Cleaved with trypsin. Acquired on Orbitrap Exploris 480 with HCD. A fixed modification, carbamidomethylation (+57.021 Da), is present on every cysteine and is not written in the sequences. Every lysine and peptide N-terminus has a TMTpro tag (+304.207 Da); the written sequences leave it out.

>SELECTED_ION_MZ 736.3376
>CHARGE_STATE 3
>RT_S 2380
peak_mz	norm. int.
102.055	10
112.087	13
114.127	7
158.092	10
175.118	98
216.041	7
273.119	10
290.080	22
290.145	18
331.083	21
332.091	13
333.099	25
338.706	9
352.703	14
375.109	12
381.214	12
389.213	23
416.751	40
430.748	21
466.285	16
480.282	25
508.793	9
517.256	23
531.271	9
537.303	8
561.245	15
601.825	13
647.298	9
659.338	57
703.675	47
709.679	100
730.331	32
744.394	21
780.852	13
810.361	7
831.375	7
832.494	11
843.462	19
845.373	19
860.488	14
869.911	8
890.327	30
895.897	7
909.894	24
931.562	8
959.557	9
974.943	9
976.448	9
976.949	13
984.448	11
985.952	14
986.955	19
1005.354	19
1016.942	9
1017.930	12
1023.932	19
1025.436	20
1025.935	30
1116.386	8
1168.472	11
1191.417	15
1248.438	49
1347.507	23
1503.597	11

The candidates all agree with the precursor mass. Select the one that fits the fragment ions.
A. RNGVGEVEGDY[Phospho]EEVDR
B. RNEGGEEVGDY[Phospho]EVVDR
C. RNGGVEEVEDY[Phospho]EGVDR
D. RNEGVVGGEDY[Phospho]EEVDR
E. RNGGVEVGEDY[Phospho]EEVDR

Candidate D, RNEGVVGGEDY[Phospho]EEVDR.

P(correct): 0.99
Marked peaks: 175.118 -> y1 | 290.145 -> y2 | 389.213 -> y3 | 647.298 -> y5 | 890.327 -> y6 | 1005.354 -> y7 | 1191.417 -> y9 | 1248.438 -> y10 | 1347.507 -> y11 | 1503.597 -> y13 | 352.703 -> b3(2+) | 381.214 -> b4(2+) | 860.488 -> b5 | 430.748 -> b5(2+) | 959.557 -> b6 | 480.282 -> b6(2+) | 508.793 -> b7(2+) | 537.303 -> b8(2+) | 601.825 -> b9(2+) | 659.338 -> b10(2+) | 780.852 -> b11(2+) | 845.373 -> b12(2+) | 909.894 -> b13(2+) | 1016.942 -> b15(2+) | 158.092 -> y1-NH3 | 273.119 -> y2-NH3 | 1116.386 -> y8-H2O | 744.394 -> b4-NH3 | 843.462 -> b5-NH3 | 832.494 -> a5 | 931.562 -> a6 | 703.675 -> prec-H3PO4(3+) | 730.331 -> prec-H2O(3+) | 102.055 -> imm(E) | 112.087 -> imm(R-NH3) | 216.041 -> imm(Y(ph))